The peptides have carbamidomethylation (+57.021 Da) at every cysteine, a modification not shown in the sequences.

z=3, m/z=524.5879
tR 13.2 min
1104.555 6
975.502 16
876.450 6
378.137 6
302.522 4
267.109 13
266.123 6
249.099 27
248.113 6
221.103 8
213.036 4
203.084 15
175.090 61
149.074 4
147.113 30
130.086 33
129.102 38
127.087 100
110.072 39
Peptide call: AMQHEVEDRLSEK
Match confidence: good, 90%
Could also be: none in contention
Modifications: none; Theoretical neutral mass: 1570.7410 Da; Intensity explained: 69%; Cleavages seen: 5 of 12; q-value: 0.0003; Neutral mass: 1570.742 Da; Stretches of unproven order: A1-M2, Q3-H4, E7-E12
Annotation:
110.072: immonium H
129.102: y1-H2O
130.086: y1-NH3
147.113: y1
175.090: a2
203.084: b2
249.099: int. HE-H2O
266.123: int. QH
267.109: int. HE
876.450: y7
975.502: y8
1104.555: y9

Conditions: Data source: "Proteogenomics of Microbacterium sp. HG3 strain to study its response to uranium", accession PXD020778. Organism(s): Microbacterium sp. Sample conditions: strain: HG3. The protein sample was treated with trypsin for digestion. For these measurements the instrument was Q Exactive HF.